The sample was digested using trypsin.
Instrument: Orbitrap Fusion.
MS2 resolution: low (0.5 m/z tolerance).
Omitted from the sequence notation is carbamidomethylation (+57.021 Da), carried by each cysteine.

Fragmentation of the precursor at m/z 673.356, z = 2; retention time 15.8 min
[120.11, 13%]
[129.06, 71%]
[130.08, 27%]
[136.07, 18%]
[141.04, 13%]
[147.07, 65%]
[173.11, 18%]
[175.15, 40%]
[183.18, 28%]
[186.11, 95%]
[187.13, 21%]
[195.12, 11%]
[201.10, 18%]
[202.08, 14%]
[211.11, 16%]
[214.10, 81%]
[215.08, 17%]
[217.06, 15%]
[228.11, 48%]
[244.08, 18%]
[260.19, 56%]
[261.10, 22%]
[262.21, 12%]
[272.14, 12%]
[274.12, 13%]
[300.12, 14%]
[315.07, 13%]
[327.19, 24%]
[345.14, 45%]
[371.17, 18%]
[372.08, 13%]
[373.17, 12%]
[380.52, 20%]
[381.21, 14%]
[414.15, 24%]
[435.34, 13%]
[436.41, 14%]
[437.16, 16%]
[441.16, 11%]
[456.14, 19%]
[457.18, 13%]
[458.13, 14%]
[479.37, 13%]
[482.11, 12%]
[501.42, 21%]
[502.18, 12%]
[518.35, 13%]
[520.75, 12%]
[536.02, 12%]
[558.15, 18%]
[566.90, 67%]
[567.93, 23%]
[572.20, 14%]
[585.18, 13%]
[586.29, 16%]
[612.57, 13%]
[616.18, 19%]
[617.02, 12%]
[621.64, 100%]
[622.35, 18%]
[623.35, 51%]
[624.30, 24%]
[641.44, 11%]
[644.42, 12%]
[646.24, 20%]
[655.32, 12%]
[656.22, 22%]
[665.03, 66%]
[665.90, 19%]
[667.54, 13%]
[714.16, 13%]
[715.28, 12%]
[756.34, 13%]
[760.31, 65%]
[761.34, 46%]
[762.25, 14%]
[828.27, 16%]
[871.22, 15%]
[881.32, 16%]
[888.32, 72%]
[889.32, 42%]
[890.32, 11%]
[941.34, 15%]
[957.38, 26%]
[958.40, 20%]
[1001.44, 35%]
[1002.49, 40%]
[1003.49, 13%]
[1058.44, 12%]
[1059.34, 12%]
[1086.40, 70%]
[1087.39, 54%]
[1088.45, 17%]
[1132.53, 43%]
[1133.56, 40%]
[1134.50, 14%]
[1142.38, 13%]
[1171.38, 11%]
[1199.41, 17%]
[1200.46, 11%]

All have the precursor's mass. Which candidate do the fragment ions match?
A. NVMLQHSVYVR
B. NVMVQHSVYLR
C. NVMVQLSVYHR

Which one? A, NVMLQHSVYVR. Number of matched b and y ions: 18 for A, 12 for B and 12 for C.

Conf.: 0.99
Marked peaks: 136.07 -> imm Y, 175.15 -> y1, 186.11 -> a2, 214.10 -> b2, 274.12 -> y2, 327.19 -> b3-H2O, 345.14 -> b3, 437.16 -> y3, 441.16 -> b4-NH3, 458.13 -> b4, 501.42 -> y8²⁺, 566.90 -> y9²⁺, 586.29 -> b5, 623.35 -> y5, 624.30 -> y5 13C, 760.31 -> y6, 888.32 -> y7, 889.32 -> y7 13C, 1001.44 -> y8, 1132.53 -> y9